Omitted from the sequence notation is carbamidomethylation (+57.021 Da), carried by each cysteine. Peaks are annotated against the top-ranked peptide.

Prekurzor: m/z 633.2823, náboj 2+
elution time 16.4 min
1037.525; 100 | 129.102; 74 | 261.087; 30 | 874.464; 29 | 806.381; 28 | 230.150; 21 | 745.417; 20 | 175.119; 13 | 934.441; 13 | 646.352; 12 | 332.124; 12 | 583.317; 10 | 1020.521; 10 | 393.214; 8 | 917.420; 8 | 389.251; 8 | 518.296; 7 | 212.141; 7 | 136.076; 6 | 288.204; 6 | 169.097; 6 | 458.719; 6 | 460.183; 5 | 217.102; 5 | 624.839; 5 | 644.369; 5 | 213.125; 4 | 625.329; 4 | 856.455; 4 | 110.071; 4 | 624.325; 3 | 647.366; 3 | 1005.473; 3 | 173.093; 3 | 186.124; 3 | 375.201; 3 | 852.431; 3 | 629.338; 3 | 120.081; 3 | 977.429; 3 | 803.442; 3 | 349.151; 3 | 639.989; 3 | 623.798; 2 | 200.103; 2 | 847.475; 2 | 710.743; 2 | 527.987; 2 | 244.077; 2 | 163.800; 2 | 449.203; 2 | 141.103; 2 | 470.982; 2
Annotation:
ion	m/z
immonium Y	136.076
y1	175.119
b2	261.087
y2	288.204
b3	332.124
y3	389.251
y7-H2O(2+)	458.719
b4	460.183
y4	518.296
y5	646.352
y6	806.381
y7-NH3	917.420
y7	934.441
y8	1005.473
Match: YN[Ammonia-loss]AQCQETIR (70%)
Neutral mass: 1264.550 Da

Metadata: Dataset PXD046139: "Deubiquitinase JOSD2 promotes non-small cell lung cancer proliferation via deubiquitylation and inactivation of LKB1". Species of origin: Homo sapiens. Proteins were cut into peptides with trypsin. Acquired on Q Exactive Plus with HCD.